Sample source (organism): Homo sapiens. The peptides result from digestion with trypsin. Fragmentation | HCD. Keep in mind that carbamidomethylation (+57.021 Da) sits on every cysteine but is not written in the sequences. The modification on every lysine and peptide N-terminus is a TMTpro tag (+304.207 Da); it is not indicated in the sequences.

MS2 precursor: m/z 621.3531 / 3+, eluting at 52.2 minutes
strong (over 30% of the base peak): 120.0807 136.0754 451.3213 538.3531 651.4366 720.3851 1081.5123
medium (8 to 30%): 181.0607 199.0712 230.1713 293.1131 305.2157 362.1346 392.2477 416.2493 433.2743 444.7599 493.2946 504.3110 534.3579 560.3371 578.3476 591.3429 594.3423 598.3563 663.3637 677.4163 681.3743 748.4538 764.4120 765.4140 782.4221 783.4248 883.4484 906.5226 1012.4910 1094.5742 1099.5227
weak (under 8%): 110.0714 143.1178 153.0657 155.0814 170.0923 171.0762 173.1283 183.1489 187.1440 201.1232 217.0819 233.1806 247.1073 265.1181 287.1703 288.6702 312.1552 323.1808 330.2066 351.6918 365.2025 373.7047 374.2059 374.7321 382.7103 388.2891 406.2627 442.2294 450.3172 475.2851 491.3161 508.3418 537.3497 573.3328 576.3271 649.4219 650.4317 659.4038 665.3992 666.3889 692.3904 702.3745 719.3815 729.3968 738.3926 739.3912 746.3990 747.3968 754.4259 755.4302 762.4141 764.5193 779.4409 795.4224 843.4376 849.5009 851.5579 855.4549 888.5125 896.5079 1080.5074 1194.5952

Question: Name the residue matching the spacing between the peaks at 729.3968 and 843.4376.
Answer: With a residue mass of 114.0429, asparagine (N) matches the gap of 114.0408.

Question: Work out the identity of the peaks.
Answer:
  305.2157 whole tag
  365.2025 y3(2+)
  392.2477 b1
  451.3213 y1
  491.3161 b2
  534.3579 y2-64
  560.3371 b3-18
  578.3476 b3
  598.3563 y2
  649.4219 a4
  659.4038 b4-18
  665.3992 y3-64
  677.4163 b4
  729.3968 y3
  748.4538 b5
  779.4409 y4-64
  843.4376 y4
  849.5009 b6
  888.5125 b7-18
  906.5226 b7

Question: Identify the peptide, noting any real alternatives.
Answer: SVSVATGLNMM(+15.99)K 0.95

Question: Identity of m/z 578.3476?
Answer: m/z 578.3476, ion b3, the first 3 residues (SVS), charge 1+.

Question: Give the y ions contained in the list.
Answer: y1, y2, y3 and y4.